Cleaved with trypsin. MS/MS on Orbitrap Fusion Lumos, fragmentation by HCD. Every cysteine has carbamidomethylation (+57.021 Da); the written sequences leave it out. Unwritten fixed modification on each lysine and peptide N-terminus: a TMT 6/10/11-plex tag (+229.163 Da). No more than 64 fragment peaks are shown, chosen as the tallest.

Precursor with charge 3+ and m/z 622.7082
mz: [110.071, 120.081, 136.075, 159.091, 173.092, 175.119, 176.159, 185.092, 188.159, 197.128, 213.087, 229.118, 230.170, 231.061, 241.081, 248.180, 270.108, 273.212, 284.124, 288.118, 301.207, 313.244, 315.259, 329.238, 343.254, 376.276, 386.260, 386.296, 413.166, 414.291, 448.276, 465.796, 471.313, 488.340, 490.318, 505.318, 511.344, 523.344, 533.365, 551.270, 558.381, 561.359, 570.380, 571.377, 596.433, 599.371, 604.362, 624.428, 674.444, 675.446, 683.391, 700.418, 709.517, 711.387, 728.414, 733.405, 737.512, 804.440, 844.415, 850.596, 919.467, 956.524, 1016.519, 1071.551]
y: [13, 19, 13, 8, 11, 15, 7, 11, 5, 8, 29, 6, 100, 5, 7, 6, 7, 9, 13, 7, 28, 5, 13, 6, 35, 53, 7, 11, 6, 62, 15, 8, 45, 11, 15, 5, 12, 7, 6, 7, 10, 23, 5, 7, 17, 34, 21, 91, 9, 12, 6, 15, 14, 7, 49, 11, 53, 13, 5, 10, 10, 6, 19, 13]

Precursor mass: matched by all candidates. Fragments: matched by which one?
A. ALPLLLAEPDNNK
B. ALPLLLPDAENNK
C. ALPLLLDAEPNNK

B fits best. Matched b and y ions stand at 10 for A, 13 for B and 10 for C.

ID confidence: near certain
Fragment assignments:
whole tag 230.170
a1 273.212
int. PDA 284.124
b1 301.207
y1 376.276
a2 386.296
int. PDAE 413.166
b2 414.291
y2 490.318
b3 511.344
a4 596.433
y3 604.362
b4 624.428
a5 709.517
y4 733.405
b5 737.512
y5 804.440
b6 850.596
y6 919.467
y7 1016.519